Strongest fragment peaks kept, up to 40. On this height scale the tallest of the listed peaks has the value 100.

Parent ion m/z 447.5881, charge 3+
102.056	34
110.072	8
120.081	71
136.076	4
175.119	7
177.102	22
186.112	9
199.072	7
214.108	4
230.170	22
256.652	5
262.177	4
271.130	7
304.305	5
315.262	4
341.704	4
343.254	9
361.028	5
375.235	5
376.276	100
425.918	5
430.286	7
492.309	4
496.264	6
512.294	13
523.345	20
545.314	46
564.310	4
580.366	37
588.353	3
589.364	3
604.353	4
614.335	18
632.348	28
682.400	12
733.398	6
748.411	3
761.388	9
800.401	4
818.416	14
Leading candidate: [TMT6plex]-ISDSEGFK[TMT6plex] (secure)
PTMs: a TMT 6/10/11-plex tag on the N-terminus and a TMT 6/10/11-plex tag on K8; Calculated monoisotopic mass: 1339.7389 Da; Mass error: +2.6 ppm; Bond coverage: 7 of 7; Protein match: Splicing factor proline and glutamine rich (Sfpq, A0ABZ3NND6); Position in protein: 285-292; Organism: Rattus norvegicus; Neutral mass: 1339.742 Da
Annotated peaks: 102.056: imm(E) | 120.081: imm(F) | 230.170: cleaved tag | 262.177: y(2)^2 | 315.262: a(1) | 343.254: b(1) | 376.276: y(1) | 430.286: b(2) | 523.345: y(2) | 545.314: b(3) | 580.366: y(3) | 604.353: a(4) | 614.335: b(4)-H2O | 632.348: b(4) | 733.398: a(5) | 761.388: b(5) | 800.401: b(6)-H2O | 818.416: b(6)

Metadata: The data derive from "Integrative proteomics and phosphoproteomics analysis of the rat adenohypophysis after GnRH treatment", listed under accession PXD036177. The sample comes from Rattus norvegicus. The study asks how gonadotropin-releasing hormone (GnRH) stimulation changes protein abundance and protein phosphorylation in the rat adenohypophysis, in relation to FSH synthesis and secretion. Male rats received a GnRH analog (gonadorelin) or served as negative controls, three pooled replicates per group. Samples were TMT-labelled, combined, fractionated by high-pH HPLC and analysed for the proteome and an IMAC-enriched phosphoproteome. Digestion of the proteins employed trypsin. Instrument and fragmentation method: Q Exactive HF, HCD.